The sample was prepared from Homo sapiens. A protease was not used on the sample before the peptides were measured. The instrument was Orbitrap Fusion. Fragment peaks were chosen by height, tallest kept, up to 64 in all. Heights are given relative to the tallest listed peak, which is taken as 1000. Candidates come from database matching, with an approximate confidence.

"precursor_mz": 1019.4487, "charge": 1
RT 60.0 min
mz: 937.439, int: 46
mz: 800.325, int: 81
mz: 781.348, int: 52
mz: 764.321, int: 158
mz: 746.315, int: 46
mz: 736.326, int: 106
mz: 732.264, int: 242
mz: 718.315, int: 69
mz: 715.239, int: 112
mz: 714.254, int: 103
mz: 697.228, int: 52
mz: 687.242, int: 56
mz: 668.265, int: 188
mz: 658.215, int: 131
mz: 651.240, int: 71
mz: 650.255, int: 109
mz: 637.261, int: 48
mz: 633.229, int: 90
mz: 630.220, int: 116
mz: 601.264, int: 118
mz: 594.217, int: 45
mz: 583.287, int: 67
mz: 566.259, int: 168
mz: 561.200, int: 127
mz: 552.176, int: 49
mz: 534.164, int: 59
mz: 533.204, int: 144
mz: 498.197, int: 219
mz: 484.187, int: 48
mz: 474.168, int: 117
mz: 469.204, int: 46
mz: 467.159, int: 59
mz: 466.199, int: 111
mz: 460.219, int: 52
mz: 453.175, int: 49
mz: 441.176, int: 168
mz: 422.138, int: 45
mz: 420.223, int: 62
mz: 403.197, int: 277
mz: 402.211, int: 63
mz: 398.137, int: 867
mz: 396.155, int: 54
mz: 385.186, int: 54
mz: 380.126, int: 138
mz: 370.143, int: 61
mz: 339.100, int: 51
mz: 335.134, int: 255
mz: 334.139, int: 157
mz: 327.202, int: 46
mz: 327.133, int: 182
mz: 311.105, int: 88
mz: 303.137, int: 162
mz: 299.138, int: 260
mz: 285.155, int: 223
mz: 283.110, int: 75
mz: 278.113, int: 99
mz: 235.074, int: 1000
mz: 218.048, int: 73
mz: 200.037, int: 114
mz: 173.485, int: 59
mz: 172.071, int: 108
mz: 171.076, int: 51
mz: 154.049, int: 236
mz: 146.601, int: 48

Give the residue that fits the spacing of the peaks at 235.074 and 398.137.
Here the gap is 163.063, a match for tyrosine (Y) with its residue mass of 163.063.

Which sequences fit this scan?
1) SM[Oxidation]YYNGIGV (99%)

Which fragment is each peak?
171.076: b2-CH4SO; 235.074: b2; 285.155: internal NGI; 327.202: y4-H2O; 334.139: b3-CH4SO; 335.134: internal YNG; 370.143: a3; 398.137: b3; 441.176: internal YYN; 474.168: internal M[Oxidation]YY; 498.197: internal YYNG; 533.204: a4; 561.200: b4; 658.215: b5-NH3; 668.265: b6-CH4SO; 714.254: b6-H2O; 715.239: b6-NH3; 732.264: b6; 781.348: b7-CH4SO

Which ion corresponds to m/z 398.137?
The ion at m/z 398.137 is b3, corresponding to the first 3 residues (SMY), charge 1+.